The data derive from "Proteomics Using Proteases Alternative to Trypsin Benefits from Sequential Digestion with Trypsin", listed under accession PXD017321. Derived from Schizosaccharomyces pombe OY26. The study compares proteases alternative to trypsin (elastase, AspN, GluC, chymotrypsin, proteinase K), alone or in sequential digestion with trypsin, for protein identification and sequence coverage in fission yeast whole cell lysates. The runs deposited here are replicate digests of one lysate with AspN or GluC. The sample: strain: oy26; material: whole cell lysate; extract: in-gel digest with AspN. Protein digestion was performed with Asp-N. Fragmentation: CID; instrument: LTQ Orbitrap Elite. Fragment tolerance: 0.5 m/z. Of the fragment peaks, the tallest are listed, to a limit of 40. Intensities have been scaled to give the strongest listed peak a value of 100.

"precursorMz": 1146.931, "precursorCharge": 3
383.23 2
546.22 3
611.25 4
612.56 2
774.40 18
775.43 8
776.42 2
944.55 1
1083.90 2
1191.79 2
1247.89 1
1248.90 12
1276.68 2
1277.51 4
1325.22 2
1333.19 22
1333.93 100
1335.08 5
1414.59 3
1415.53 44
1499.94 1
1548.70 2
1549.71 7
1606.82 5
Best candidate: DPAPATTFAHLDATTVLSRSISELGIYPAVDPL (prob. 0.60) / none of these (prob. 0.40)
Precursor neutral mass: 3437.771 Da
Interpreted peaks: {"611.25": "y_6", "774.40": "y_7", "775.43": "y_7 isotope", "944.55": "y_9", "1083.90": "b_21++", "1191.79": "b_23++", "1333.19": "b_26++", "1414.59": "b_27++", "1548.70": "b_30++"}